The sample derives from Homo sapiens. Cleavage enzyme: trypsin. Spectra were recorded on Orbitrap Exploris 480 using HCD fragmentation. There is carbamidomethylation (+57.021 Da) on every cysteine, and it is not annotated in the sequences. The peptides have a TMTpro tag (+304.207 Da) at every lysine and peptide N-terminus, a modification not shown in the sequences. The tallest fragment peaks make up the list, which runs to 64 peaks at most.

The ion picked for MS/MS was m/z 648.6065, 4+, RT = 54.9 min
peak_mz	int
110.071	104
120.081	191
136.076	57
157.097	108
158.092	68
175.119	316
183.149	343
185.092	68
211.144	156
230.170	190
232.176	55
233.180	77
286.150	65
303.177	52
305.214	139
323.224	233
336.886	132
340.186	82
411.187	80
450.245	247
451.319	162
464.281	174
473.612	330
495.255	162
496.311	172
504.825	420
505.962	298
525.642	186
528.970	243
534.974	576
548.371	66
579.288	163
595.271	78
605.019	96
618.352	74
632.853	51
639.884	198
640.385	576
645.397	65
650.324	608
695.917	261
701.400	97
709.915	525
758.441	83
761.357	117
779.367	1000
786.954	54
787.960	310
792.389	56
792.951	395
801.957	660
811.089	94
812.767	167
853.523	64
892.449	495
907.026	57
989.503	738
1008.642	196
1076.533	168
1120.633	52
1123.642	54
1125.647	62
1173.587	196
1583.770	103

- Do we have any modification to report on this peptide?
  Nope.

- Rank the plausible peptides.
  * KRDPPSEPSPLEAEFQR [0.99]

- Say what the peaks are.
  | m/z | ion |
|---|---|
| 779.37 | y_6 |
| 989.50 | y_8 |
| 801.96 | b_9^2 |
| 650.32 | y_5 |
| 534.97 | b_9^3 |
| 709.92 | b_7^2 |
| 892.45 | y_7 |
| 504.83 | b_3^2 |
| 792.95 | b_9-H2O^2 |
| 183.15 | int(PL-CO) |
| 473.61 | b_7^3 |
| 175.12 | y_1 |
| 505.96 | b_8^3 |
| 450.25 | y_3 |
| 1008.64 | b_3 |
| 1173.59 | y_10 |
| 120.08 | imm F |
| 496.31 | b_3-NH3^2 |
| 1076.53 | y_9 |
| 579.29 | y_4 |
| 495.26 | y_8^2 |
| 211.14 | int(PL) |
| 305.21 | cleaved tag |
| 336.89 | b_3^3 |
| 761.36 | y_6-H2O |
| 157.10 | int(PS-CO) |
| 1583.77 | y_14 |
| 701.40 | b_7-NH3^2 |
| 605.02 | b_11^3 |
| 758.44 | b_8^2 |
| 340.19 | int(PLE) |
| 411.19 | int(PPSE) |
| 595.27 | int(PPSEPS) |
| 185.09 | int(PS) |
| 158.09 | y_1-NH3 |
| 645.40 | b_6^2 |
| 286.15 | y_2-NH3 |
| 907.03 | b_11^2 |
| 792.39 | y_14^2 |
| 303.18 | y_2 |

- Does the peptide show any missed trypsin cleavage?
  Cleavage was missed after K1 and R2, for a total of 2.